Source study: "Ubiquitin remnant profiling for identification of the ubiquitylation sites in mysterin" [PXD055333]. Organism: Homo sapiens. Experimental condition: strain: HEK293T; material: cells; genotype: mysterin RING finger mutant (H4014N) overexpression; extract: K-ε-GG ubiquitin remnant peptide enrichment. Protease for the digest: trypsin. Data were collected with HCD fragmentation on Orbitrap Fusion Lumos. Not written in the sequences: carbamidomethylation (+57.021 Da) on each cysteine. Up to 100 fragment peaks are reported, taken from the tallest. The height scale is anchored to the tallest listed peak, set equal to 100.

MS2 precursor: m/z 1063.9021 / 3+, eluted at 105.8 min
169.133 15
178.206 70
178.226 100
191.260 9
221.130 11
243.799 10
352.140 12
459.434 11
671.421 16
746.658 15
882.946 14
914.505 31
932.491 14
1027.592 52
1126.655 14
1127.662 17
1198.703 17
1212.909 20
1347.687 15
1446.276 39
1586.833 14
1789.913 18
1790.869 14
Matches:
* EGLPVALDK[+114.0429]HILGFDTGDAVLNEAAQILR - tentative
Observed mass: 3188.684 Da
Labelled peaks:
ion	m/z
y_6	671.42
y_8	914.51
y_9	1027.59
y_10	1126.66
y_10 iso1	1127.66
y_17	1789.91